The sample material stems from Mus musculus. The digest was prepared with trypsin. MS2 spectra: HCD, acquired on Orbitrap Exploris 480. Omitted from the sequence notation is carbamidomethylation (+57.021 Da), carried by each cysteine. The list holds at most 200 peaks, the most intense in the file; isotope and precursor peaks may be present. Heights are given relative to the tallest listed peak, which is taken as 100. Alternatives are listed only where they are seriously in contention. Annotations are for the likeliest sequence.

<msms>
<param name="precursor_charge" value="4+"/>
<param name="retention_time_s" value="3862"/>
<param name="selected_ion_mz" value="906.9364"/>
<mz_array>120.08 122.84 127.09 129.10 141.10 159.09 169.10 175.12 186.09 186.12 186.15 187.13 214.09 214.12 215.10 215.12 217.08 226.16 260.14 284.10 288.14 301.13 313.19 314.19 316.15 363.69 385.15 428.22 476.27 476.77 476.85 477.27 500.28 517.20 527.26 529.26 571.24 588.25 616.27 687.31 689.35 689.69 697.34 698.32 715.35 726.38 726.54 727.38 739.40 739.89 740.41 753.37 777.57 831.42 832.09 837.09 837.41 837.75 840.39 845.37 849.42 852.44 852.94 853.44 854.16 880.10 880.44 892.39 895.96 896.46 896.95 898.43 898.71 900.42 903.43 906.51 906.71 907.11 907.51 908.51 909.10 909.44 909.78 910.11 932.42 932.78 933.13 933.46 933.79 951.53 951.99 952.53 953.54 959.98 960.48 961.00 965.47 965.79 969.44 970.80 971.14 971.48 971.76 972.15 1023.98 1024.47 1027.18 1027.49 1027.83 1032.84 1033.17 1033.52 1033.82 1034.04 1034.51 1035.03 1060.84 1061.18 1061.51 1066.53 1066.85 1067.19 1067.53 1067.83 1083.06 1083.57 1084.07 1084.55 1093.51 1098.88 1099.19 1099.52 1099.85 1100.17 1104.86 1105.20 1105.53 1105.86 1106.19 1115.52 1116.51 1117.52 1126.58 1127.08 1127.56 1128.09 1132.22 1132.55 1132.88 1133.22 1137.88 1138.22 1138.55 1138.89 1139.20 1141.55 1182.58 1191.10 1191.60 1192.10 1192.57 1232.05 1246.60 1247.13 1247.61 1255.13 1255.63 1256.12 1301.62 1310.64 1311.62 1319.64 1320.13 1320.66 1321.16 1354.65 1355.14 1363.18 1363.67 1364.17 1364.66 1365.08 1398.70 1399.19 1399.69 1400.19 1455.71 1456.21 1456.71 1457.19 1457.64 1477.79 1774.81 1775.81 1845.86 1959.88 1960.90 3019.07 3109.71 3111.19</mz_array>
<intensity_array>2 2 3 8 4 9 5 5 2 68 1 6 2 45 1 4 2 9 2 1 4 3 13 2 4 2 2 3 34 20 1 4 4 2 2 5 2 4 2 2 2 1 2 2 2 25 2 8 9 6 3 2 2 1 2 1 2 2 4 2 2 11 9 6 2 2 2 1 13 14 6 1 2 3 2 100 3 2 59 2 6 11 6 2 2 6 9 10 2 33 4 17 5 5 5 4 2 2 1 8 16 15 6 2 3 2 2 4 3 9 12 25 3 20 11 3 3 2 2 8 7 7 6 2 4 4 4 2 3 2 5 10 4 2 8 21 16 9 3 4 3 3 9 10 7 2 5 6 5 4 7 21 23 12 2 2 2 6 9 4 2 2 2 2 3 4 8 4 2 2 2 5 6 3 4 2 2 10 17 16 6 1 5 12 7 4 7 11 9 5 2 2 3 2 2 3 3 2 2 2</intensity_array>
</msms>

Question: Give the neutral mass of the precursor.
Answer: 3623.716 Da; that is (m/z − 1.00728) times 4.

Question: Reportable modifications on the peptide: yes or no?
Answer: Negative.

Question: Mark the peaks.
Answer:
* 175.12 = y1+
* 500.28 = y4+
* 726.38 = y6+
* 363.69 = y6++
* 951.53 = y8+
* 476.27 = y8++
* 1477.79 = y12+
* 739.40 = y12++
* 852.44 = y14++
* 895.96 = y15++
* 959.98 = y16++
* 689.35 = y17+++
* 1083.06 = y18++
* 1126.58 = y19++
* 1191.10 = y20++
* 1255.13 = y21++
* 837.09 = y21+++
* 1319.64 = y22++
* 880.10 = y22+++
* 1363.18 = y23++
* 909.10 = y23+++
* 1398.70 = y24++
* 932.78 = y24+++
* 1455.71 = y25++
* 970.80 = y25+++
* 1032.84 = y26+++
* 1066.53 = y27+++
* 1104.86 = y28+++
* 1137.88 = y29+++
* 214.12 = b2+
* 313.19 = b3+
* 428.22 = b4+
* 529.26 = b5+
* 715.35 = b6+
* 900.42 = b8+
* 1182.58 = y20-NH3++
* 1246.60 = y21-NH3++
* 1310.64 = y22-H2O++
* 1354.65 = y23-NH3++
* 697.34 = b6-H2O+
* 698.32 = b6-NH3+
* 969.44 = b9-H2O+
* 186.12 = a2+
* 217.08 = internal-DT
* 226.16 = internal-PK
* 260.14 = internal-TW-CO
* 288.14 = internal-TW
* 301.13 = internal-WN
* 316.15 = internal-VDT
* 517.20 = internal-DTWN
* 527.26 = internal-PWKD
* 120.08 = imm(F)
* 159.09 = imm(W)
* 187.13 = a2+ isotope
* 215.12 = b2+ isotope
* 314.19 = b3+ isotope
* 476.77 = y8++ isotope
* 477.27 = y8++ 2nd isotope
* 689.69 = y17+++ isotope
* 727.38 = y6+ isotope
* 852.94 = y14++ isotope
* 853.44 = y14++ 2nd isotope
* 880.44 = y22+++ isotope
* 896.46 = y15++ isotope
* 909.44 = y23+++ isotope
* 909.78 = y23+++ 2nd isotope
* 910.11 = y23+++ 3rd isotope
* 952.53 = y8+ isotope
* 953.54 = y8+ 2nd isotope
* 960.48 = y16++ isotope
* 971.14 = y25+++ isotope
* 971.48 = y25+++ 2nd isotope
* 1033.17 = y26+++ isotope
* 1083.57 = y18++ isotope
* 1084.07 = y18++ 2nd isotope
* 1105.20 = y28+++ isotope
* 1105.53 = y28+++ 2nd isotope
* 1105.86 = y28+++ 3rd isotope
* 1127.08 = y19++ isotope
* 1138.22 = y29+++ isotope
* 1138.55 = y29+++ 2nd isotope
* 1138.89 = y29+++ 3rd isotope
* 1191.60 = y20++ isotope
* 1192.10 = y20++ 2nd isotope
* 1255.63 = y21++ isotope
* 1256.12 = y21++ 2nd isotope
* 1355.14 = y23-NH3++ isotope
* 1363.67 = y23++ isotope
* 1364.17 = y23++ 2nd isotope
* 1364.66 = y23++ 3rd isotope
* 1456.21 = y25++ isotope
* 1456.71 = y25++ 2nd isotope

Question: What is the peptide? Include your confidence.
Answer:
* NVVDTWNASEQESVFQSPEPWKDPKPEPVER	0.99

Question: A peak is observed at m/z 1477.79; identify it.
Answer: m/z 1477.79 is assigned as y12+, that is, the last 12 residues (PWKDPKPEPVER), charge 1+.

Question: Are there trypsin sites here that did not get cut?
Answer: Cleavage was missed after K22, for a total of 1.

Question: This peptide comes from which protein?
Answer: Protein prune homolog 2 (Prune2, Q52KR3), residues 663 to 693.